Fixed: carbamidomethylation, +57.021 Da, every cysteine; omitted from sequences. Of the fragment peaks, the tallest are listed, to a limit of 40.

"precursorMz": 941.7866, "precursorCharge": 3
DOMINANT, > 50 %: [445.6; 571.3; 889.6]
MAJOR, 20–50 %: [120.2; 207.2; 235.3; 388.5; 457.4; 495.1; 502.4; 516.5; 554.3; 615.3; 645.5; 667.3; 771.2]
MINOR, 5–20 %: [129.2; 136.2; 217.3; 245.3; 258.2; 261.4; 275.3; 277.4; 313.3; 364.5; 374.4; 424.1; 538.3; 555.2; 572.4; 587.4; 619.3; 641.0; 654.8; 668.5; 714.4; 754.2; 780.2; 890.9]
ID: KNTLNPYYN[+0.9840]ESFSFEVPFEQIQK (0.60) or KNTLNPYYNESFSFEVPFEQIQK isolated at M+1 (0.10) or KNTLN[+0.9840]PYYNESFSFEVPFEQIQK (0.05)
Precursor neutral mass: 2822.338 Da
Peak annotations, assuming the first:
445.6,y7(2+)
889.6,y7
571.3,b5
120.2,immonium F
645.5,y5
516.5,y4
457.4,b4
495.1,y8(2+)
258.2,y2-NH3
275.3,y2
572.4,b5 isotope
136.2,immonium Y

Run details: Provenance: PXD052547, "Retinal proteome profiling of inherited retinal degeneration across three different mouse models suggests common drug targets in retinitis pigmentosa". The specimen is from Mus musculus. Experimental condition: material: retina; genotype: RhoP23H/WT heterozygous; health: retinitis pigmentosa model (autosomal dominant). Protease: trypsin. Run on Orbitrap Fusion Lumos, fragmented with HCD. Fragment masses are of low resolution, good to about 0.5 m/z.